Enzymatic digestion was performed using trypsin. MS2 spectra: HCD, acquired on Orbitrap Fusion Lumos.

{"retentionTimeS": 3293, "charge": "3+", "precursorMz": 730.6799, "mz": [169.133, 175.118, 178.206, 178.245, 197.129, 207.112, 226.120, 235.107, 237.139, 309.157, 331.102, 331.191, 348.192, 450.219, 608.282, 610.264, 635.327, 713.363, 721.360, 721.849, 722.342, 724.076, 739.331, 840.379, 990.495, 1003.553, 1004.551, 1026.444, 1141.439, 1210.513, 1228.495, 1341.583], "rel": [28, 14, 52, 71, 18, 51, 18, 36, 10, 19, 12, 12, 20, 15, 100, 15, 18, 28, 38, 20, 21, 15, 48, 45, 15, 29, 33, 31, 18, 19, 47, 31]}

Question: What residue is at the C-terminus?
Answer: R, arginine.

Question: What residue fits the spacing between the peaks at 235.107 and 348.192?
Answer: The gap amounts to 113.085; the matching residue is leucine or isoleucine (L/I) at residue mass 113.084.

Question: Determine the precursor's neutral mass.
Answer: Taking the proton mass 1.00728 off the m/z and then multiplying by 3 gives 2189.018 Da.

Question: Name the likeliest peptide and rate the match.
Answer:
  SFLFGTPVISDGETMGTSGMR (confidence 99%)

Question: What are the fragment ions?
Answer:
- 608.28: y6
- 207.11: a2
- 739.33: y7
- 1228.50: y12
- 840.38: y8
- 235.11: b2
- 1026.44: y10
- 1341.58: y13
- 169.13: internal-PV-CO
- 348.19: b3
- 1141.44: y11
- 197.13: internal-PV
- 635.33: b6-H2O
- 450.22: y4
- 175.12: y1

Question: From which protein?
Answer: Uncharacterized protein (I4F81_008859, A0ACC3C881, Pyropia yezoensis), residues 142 to 162.

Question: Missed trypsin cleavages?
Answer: It has none.